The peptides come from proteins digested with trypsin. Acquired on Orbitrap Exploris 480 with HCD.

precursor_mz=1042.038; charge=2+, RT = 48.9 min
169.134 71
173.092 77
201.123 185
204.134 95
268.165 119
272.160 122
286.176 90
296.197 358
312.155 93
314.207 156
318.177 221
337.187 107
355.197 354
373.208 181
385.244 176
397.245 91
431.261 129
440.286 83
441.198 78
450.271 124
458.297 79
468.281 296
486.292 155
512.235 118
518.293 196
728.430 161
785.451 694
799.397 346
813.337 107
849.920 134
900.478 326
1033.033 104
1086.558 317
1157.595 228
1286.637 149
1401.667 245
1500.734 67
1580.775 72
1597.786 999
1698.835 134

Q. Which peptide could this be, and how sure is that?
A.
1) LSLATPVDEAWDGPLSLNGK (firm)

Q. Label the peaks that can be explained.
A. internal AT 173.092, b2 201.123, y2 204.134, internal GPL 268.165, internal SLA 272.160, internal LAT 286.176, b3-18 296.197, internal PVD 312.155, b3 314.207, y3 318.177, internal GPLS 355.197, internal SLAT 373.208, b4 385.244, y4 431.261, internal PVDE 441.198, a5 458.297, b5-18 468.281, b5 486.292, internal PVDEA 512.235, y5 518.293, y7 728.430, y8 785.451, y15^2+ 799.397, y16^2+ 849.920, y9 900.478, precursor-18^2+ 1033.033, y10 1086.558, y11 1157.595, y12 1286.637, y13 1401.667, y14 1500.734, y15 1597.786, y16 1698.835

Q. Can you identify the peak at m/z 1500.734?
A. What appears at m/z 1500.734 is y14, namely the last 14 residues (VDEAWDGPLSLNGK), charge 1+.

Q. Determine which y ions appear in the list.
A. y2, y3, y4, y5, y7, y8, y9, y10, y11, y12, y13, y14, y15 and y16.

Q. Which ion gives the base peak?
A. The ion y15 accounts for m/z 1597.786: the last 15 residues (PVDEAWDGPLSLNGK), charge 1+.